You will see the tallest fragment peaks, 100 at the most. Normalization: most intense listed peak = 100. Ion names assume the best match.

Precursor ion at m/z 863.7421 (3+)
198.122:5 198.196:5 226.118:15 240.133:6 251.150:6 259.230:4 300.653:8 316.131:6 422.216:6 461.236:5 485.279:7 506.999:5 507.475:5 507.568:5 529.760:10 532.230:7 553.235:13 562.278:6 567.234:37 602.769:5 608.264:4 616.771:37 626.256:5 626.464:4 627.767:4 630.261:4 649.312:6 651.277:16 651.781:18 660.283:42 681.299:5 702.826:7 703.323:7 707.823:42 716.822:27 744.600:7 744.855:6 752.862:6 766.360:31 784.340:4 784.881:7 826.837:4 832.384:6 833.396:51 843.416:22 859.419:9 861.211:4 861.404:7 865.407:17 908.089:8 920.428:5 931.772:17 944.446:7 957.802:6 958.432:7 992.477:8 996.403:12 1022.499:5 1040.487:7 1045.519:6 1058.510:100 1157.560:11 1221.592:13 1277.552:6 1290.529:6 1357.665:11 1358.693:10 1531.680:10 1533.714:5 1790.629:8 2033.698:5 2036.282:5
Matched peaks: y4+ at 461.236; y5+ +T at 562.278; y6+ +S at 649.312; y8+ +PS at 833.396; y10+ +PQ at 1058.510; y10++ at 529.760; y11+ +V at 1157.560; b7+ at 996.403; b8++ +H at 567.234; b9++ +V at 616.771; b10++ +S at 660.283; b11++ +L at 716.822; b12++ +V at 766.360; y9-NH3+ at 944.446; y10-H2O+ at 1040.487; b9-NH3++ at 608.264; b10-H2O++ at 651.277; b10-NH3++ at 651.781; b11-H2O++ at 707.823; int. PQ-CO at 198.122; int. PQ at 226.118; int. IH at 251.150
Potential peptides:
  RENFC[+119.0041]NIHVSLVPQPSSTGEQK	speculative, 35%

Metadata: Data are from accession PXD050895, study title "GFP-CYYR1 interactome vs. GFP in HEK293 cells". The sample under study is from Homo sapiens. Digestion enzyme: trypsin. Precursors were fragmented using HCD; instrument: Q Exactive HF-X.